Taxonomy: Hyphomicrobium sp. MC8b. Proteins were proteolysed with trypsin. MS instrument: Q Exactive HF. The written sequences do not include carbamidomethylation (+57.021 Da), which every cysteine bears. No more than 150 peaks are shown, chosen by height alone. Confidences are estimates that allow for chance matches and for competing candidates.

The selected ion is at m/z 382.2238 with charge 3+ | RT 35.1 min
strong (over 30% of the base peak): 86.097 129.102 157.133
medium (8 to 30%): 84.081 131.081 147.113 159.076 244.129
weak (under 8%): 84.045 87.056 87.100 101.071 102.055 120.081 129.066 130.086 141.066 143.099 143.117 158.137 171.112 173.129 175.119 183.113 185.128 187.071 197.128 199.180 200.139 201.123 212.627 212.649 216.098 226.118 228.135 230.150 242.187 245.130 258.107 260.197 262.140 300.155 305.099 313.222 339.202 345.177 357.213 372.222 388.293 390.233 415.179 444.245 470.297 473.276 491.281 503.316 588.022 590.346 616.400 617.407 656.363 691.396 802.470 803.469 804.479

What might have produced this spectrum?
ALSAGELDKIK [99%]

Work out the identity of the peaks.
immonium L/I at 86.097; a2 at 157.133; y1-H2O at 129.102; SA-CO internal at 131.081; SA internal at 159.076; immonium K-NH3 at 84.081; y1 at 147.113; DK internal at 244.129; y1-NH3 at 130.086; GE internal at 187.071; y7 at 802.470; LS-CO internal at 173.129; y4 at 503.316; b2 at 185.128; LDK internal at 357.213; immonium L/I isotope at 87.100; y5 at 616.400; y2 at 260.197; LDKI internal at 470.297; LS internal at 201.123; y3 at 388.293; SAG internal at 216.098; immonium E at 102.055; y7 isotope at 803.469; y7 2nd isotope at 804.479; GELD internal at 415.179; immonium E-H2O at 84.045; a2 isotope at 158.137; LS-H2O internal at 183.113; SA-H2O internal at 141.066; AGE internal at 258.107; AG internal at 129.066; y2-H2O at 242.187; AG-CO internal at 101.071; GEL internal at 300.155; y5 isotope at 617.407

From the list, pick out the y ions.
y1, y2, y3, y4, y5 and y7.